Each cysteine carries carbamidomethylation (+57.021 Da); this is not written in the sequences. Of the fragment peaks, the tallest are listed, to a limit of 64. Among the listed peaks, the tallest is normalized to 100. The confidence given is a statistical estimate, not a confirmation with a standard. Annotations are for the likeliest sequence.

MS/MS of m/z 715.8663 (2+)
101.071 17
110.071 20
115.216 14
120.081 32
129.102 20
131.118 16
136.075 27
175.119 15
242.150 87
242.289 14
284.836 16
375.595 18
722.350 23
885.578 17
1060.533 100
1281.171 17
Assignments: 175.119 y1 +R; 722.350 y6; 1060.533 y10; 242.150 b2 +IQ; 101.071 imm. Q; 120.081 imm. F
Candidates:
#1 IQEPGAIEAEFAR (fairly high, 85%)
#2 something unlisted (very low, 15%)
Formula: C63H99N17O21
Precursor mass error: -1.5 ppm
Share of listed intensity explained: 60%
Backbone bonds with an ion: 4 of 12
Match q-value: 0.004
Observed mass: 1429.718 Da
Order taken from the database: I1-Q2, P4-I7, E8-A12

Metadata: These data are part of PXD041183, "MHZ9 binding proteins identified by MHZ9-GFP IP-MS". The sample was obtained from Oryza sativa. Protease for the digest: trypsin. Mass spectrometer used: Q Exactive.